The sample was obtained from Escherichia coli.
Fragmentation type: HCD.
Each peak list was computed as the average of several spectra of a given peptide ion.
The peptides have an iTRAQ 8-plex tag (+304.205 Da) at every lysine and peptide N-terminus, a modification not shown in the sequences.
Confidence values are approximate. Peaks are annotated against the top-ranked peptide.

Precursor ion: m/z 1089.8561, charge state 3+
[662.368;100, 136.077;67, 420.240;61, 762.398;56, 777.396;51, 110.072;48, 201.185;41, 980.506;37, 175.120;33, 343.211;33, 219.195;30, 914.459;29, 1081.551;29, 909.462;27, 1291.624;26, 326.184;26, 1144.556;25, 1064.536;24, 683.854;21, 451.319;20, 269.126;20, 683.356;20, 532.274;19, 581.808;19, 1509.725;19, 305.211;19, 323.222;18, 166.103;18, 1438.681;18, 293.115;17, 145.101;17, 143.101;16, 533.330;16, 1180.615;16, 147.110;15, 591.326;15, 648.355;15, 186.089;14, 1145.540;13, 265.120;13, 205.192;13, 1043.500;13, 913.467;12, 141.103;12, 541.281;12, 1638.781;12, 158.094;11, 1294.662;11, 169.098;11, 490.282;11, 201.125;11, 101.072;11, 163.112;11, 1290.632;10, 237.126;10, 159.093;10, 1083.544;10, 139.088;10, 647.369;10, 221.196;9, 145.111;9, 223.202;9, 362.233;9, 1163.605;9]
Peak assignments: y1 +R at 175.120 | y3 +PA at 343.211 | y4 +F at 490.282 | y5 +T at 591.326 | y6 +A at 662.368 | y7 +N(+0.98) at 777.396 | y8 +H at 914.459 | y9 +E at 1043.500 | y10 +T at 1144.556 | y11 +F at 1291.624 | y12 +F at 1438.681 | y13 +A at 1509.725 | y14 +E at 1638.781 | b1 +D at 420.240 | b2 +L at 533.330 | b3 +N at 647.369 | b4 +D at 762.398 | b5 +F at 909.462 | b6 +A at 980.506 | b7 +T at 1081.551 | b8 +V at 1180.615 | b9 +N at 1294.662 | y1-NH3 at 158.094 | y3-NH3 at 326.184 | y4-NH3++ at 237.126 | b7-NH3 at 1064.536 | b8-NH3 at 1163.605 | int(PA-CO) at 141.103 | int(PA) at 169.098 | int(NA) at 186.089 | int(TV) at 201.125 | int(TY) at 265.120 | int(YE) at 293.115 | Imm-H at 110.072 | Imm-Y at 136.077 | tag ion at 305.211
Likeliest peptide: DLNDFATVNATYEAFFTEHN(+0.98)ATFPAR - near certain, 99%
Modified residues: deamidation on N20
Chemical formula: C141[13C]7H211N36[15N]O47
Source protein: 2-iminobutanoate/2-iminopropanoate deaminase (ridA, P0AF93)
Protein positions: 80-105
Species: Escherichia coli
Order taken from the database: A10-Y12, P24-A25